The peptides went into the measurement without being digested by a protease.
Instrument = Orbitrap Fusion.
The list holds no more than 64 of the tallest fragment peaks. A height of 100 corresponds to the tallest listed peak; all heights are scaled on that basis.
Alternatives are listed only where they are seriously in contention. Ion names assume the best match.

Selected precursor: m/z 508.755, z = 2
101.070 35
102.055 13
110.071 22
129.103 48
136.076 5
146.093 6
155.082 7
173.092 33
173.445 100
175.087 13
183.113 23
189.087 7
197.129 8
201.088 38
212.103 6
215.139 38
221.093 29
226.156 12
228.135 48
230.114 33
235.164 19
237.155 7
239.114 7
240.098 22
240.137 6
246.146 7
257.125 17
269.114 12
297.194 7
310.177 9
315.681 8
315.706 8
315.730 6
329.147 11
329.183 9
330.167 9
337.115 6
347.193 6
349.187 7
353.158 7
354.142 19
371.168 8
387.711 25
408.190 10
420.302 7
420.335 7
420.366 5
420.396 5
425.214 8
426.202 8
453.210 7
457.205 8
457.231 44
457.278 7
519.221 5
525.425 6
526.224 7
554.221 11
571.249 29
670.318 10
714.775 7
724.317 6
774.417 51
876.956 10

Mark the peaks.
ion	m/z
imm. Q	101.070
imm. E	102.055
a2	173.092
b2	201.088
y2-H2O	228.135
y2	246.146
b3	329.147
y3-H2O	329.183
y3-NH3	330.167
y3	347.193
b4	457.205
b5-NH3	554.221
b5	571.249
b6	670.318

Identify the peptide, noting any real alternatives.
1. AEQQNVTQV: 99%

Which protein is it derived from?
Golgi integral membrane protein 4 (GOLIM4, O00461), residues 253 to 261.

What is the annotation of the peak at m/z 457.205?
You are looking at b4 at m/z 457.205, which corresponds to the first 4 residues (AEQQ), charge 1+.

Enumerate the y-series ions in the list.
y2 and y3.

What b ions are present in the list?
b2, b3, b4, b5 and b6.